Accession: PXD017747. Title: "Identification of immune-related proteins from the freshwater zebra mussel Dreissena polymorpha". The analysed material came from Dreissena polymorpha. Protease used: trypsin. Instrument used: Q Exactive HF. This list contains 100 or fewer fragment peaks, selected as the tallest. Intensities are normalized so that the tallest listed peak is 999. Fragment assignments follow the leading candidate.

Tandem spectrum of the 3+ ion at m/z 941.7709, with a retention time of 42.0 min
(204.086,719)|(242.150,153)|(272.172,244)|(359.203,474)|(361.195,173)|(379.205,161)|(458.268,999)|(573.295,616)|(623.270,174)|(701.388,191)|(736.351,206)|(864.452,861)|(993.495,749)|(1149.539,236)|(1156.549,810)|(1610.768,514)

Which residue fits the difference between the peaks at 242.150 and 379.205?
The difference is 137.055, which corresponds to histidine (H), residue mass 137.059.

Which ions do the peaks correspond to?
272.172 -> y2, 359.203 -> y3, 458.268 -> y4, 573.295 -> y5, 701.388 -> y6, 864.452 -> y7, 993.495 -> y8, 1156.549 -> y9, 242.150 -> b2, 379.205 -> b3, 736.351 -> b6, 1149.539 -> b9, 361.195 -> b3-H2O

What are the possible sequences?
IQHGYHQWVNEQM(+15.99)YEYKDVSPR (0.99)

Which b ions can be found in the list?
b2, b3, b6 and b9.